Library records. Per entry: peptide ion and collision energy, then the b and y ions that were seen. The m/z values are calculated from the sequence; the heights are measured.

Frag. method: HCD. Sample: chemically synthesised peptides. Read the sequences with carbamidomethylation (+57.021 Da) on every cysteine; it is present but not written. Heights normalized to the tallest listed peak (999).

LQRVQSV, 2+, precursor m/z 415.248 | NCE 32
- 716.405 (999) <y6>
- 588.346 (689) <y5>
- 625.378 (639) <b5>
- 205.118 (509) <y2>
- 398.251 (420) <b3>
- 118.086 (370) <y1>
- 497.319 (270) <b4>
- 712.410 (220) <b6>
- 242.150 (110) <b2>
- 249.163 (50) <b4++>
- 313.193 (50) <b5++>
- 356.709 (30) <b6++>
- 333.177 (20) <y3>

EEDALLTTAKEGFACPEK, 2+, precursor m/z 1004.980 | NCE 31
- 1338.636 (999) <y12>
- 373.208 (946) <y3>
- 1451.720 (561) <y13>
- 445.157 (543) <b4>
- 1237.588 (543) <y11>
- 558.241 (421) <b5>
- 808.366 (403) <y7>
- 1065.503 (386) <y9>
- 1136.541 (368) <y10>
- 533.239 (350) <y4>
- 937.408 (333) <y8>
- 374.119 (298) <b3>
- 726.364 (245) <y13++>
- 604.276 (228) <y5>
- 818.424 (193) <y15++>
- 782.906 (175) <y14++>
- 671.325 (158) <b6>
- 147.113 (123) <y1>
- 669.822 (105) <y12++>
- 259.092 (88) <b2>
- 875.938 (88) <y16++>
- 1564.804 (88) <y14>
- 276.155 (70) <y2>
- 751.344 (70) <y6>
- 1201.595 (70) <b11>
- 1636.752 (70) <b15>
- 619.298 (53) <y11++>
- 772.372 (53) <b7>
- 940.459 (35) <y17++>
- 1258.616 (35) <b12>
- 1405.685 (35) <b13>
- 1476.722 (35) <b14>
- 1072.552 (18) <b10>

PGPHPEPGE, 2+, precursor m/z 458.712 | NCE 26
- 302.135 (999) <y3>
- 389.193 (559) <b4>
- 615.289 (549) <b6>
- 528.230 (230) <y5>
- 148.060 (150) <y1>
- 769.363 (140) <b8>
- 356.674 (130) <b7++>
- 155.081 (120) <b2>
- 385.185 (90) <b8++>
- 308.148 (50) <b6++>
- 205.082 (40) <y2>
- 819.363 (40) <y8>
- 486.246 (30) <b5>
- 762.342 (30) <y7>
- 252.134 (20) <b3>
- 431.177 (20) <y4>

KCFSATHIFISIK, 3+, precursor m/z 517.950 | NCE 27
- 712.374 (999) <y12++>
- 416.692 (639) <b7++>
- 607.381 (569) <y5>
- 632.358 (490) <y11++>
- 720.465 (450) <y6>
- 147.113 (410) <y1>
- 473.234 (290) <b8++>
- 646.826 (240) <b11++>
- 695.318 (240) <b6>
- 429.266 (230) <y7++>
- 546.768 (220) <b9++>
- 603.310 (170) <b10++>
- 347.229 (160) <y3>
- 558.824 (140) <y10++>
- 832.377 (130) <b7>
- 260.197 (110) <y2>
- 703.368 (110) <b12++>
- 460.313 (100) <y4>
- 857.524 (90) <y7>
- 594.270 (80) <b5>
- 289.133 (60) <b2>
- 479.790 (60) <y8++>
- 1116.641 (60) <y10>
- 958.572 (40) <y8>
- 360.736 (20) <y6++>
- 436.201 (20) <b3>
- 945.461 (20) <b8>
- 1029.609 (20) <y9>

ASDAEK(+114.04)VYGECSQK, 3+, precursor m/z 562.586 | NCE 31
- 708.298 (999) <y6>
- 871.361 (969) <y7>
- 970.430 (350) <y8>
- 159.076 (220) <b2>
- 522.234 (190) <y4>
- 716.321 (170) <b6>
- 274.103 (160) <b3>
- 815.389 (160) <b7>
- 651.277 (150) <y5>
- 606.788 (140) <y9++>
- 436.184 (130) <y7++>
- 362.203 (110) <y3>
- 147.113 (100) <y1>
- 706.827 (100) <y11++>
- 764.341 (100) <y12++>
- 807.857 (90) <y13++>
- 474.183 (80) <b5>
- 671.309 (80) <y10++>
- 345.140 (50) <b4>
- 275.171 (30) <y2>
- 358.664 (30) <b6++>
- 1212.568 (30) <y9>
- 354.653 (20) <y6++>

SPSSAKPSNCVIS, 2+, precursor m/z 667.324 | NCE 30
- 508.727 (999) <b10++>
- 1115.515 (719) <b11>
- 558.261 (450) <b11++>
- 1016.447 (430) <b10>
- 219.134 (340) <y2>
- 185.092 (190) <b2>
- 430.193 (160) <b5>
- 856.416 (110) <b9>
- 776.361 (100) <y7>
- 272.124 (70) <b3>
- 614.803 (70) <b12++>
- 1149.557 (70) <y11>
- 904.456 (60) <y8>
- 359.156 (50) <b4>
- 975.493 (40) <y9>
- 1062.525 (40) <y10>
- 428.712 (30) <b9++>
- 742.373 (30) <b8>
- 318.202 (10) <y3>
- 478.233 (10) <y4>

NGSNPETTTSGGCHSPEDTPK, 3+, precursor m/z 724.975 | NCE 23
- 900.889 (999) <y17++>
- 957.910 (250) <y18++>
- 373.147 (190) <b4>
- 172.072 (90) <b2>
- 1001.426 (90) <y19++>
- 737.317 (80) <y14++>
- 787.841 (80) <y15++>
- 259.104 (70) <b3>
- 686.794 (50) <y13++>
- 852.362 (40) <y16++>
- 345.213 (30) <y3>
- 592.754 (20) <y11++>
- 636.270 (20) <y12++>
- 599.242 (10) <b6>
- 686.336 (10) <y6>
- 914.856 (10) <b18++>
- 1029.937 (10) <y20++>

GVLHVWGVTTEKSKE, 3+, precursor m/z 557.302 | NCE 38
- 749.409 (999) <b7>
- 407.240 (579) <b4>
- 506.309 (519) <b5>
- 491.282 (500) <y4>
- 148.060 (480) <y1>
- 721.373 (420) <y6>
- 363.187 (390) <y3>
- 620.325 (360) <y5>
- 822.420 (350) <y7>
- 276.155 (300) <y2>
- 157.097 (270) <b2>
- 692.388 (200) <b6>
- 848.478 (180) <b8>
- 361.190 (170) <y6++>
- 411.714 (130) <y7++>
- 978.510 (110) <y9>
- 1164.589 (90) <y10>
- 375.208 (60) <b7++>
- 582.798 (40) <y10++>
- 632.333 (40) <y11++>
- 270.181 (30) <b3>
- 475.266 (30) <b9++>
- 700.862 (30) <y12++>
- 921.489 (30) <y8>
- 246.145 (20) <y4++>
- 489.759 (20) <y9++>
- 949.525 (20) <b9>
- 1263.658 (20) <y11>

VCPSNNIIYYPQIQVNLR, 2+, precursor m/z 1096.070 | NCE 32
- 967.568 (999) <y8>
- 1293.695 (749) <y10>
- 1406.779 (689) <y11>
- 1130.632 (509) <y9>
- 1519.863 (120) <y12>
- 260.106 (100) <b2>
- 629.373 (80) <y5>
- 785.361 (80) <b7>
- 1633.906 (80) <y13>
- 175.119 (70) <y1>
- 402.246 (50) <y3>
- 672.277 (40) <b6>
- 742.457 (40) <y6>
- 1932.034 (40) <y16>
- 501.314 (30) <y4>
- 870.516 (30) <y7>
- 1747.949 (30) <y14>
- 288.203 (20) <y2>
- 898.445 (20) <b8>
- 1061.508 (20) <b9>
- 1834.981 (20) <y15>

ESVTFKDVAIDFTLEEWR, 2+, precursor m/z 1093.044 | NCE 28
- 1279.632 (999) <y10>
- 1095.510 (909) <y8>
- 980.484 (769) <y7>
- 1493.727 (749) <y12>
- 1208.595 (719) <y9>
- 906.457 (599) <b8>
- 935.473 (529) <y15++>
- 807.388 (509) <b7>
- 1205.605 (380) <b11>
- 361.198 (360) <y2>
- 1378.700 (360) <y11>
- 811.415 (340) <y13++>
- 977.494 (340) <b9>
- 1090.578 (270) <b10>
- 985.007 (260) <y16++>
- 884.949 (250) <y14++>
- 490.241 (230) <y3>
- 1621.822 (230) <y13>
- 833.415 (220) <y6>
- 1028.523 (220) <y17++>
- 417.198 (190) <b4>
- 564.266 (190) <b5>
- 619.283 (170) <y4>
- 732.367 (140) <y5>
- 175.119 (130) <y1>
- 692.361 (110) <b6>
- 316.150 (100) <b3>
- 1768.891 (40) <y14>

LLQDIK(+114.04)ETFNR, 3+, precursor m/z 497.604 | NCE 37
- 666.321 (999) <y5>
- 537.278 (869) <y4>
- 436.230 (420) <y3>
- 908.458 (310) <y6>
- 289.162 (220) <y2>
- 175.119 (210) <y1>
- 227.175 (190) <b2>
- 1136.569 (160) <y8>
- 454.733 (140) <y6++>
- 470.261 (130) <b4>
- 1021.543 (110) <y7>
- 511.275 (70) <y7++>
- 355.234 (40) <b3>
- 583.345 (10) <b5>